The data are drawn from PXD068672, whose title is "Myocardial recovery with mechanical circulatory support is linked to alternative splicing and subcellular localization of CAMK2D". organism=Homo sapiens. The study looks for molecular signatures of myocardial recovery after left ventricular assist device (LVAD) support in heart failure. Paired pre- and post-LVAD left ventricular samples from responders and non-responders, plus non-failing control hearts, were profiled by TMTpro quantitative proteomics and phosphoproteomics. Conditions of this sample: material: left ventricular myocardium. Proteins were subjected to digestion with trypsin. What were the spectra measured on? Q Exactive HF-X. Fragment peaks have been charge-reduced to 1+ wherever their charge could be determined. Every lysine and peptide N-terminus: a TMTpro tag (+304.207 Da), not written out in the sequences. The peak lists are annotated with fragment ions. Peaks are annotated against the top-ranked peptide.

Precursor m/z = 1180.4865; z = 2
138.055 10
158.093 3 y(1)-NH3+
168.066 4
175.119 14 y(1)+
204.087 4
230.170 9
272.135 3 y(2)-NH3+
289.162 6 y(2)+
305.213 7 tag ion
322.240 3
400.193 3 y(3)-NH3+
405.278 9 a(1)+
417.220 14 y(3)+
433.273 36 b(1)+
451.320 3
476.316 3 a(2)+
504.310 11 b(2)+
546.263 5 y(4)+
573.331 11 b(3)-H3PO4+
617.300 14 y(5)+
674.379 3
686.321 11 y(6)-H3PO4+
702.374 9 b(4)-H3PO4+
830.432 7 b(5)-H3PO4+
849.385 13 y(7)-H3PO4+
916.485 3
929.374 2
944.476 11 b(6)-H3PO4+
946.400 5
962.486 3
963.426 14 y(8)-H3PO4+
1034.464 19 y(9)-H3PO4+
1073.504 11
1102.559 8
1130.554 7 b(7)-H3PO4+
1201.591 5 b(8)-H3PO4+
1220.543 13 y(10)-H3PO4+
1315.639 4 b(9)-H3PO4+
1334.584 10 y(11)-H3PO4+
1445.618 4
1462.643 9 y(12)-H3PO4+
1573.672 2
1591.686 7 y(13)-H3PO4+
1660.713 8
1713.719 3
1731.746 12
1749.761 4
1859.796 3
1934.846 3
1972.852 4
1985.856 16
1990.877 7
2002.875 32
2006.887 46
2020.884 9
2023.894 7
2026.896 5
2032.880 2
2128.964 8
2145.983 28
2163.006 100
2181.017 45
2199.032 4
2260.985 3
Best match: QAS(+79.97)EQNWANYS(+79.97)AEQNR (confidence 0.99)
Cleavages seen: 7 of 15
Protein: Gap junction alpha-1 protein (GJA1, P17302)
Residues: 304-319
Protein's organism: Homo sapiens
Observed mass: 2358.958 Da
Order taken from the database: S3-S11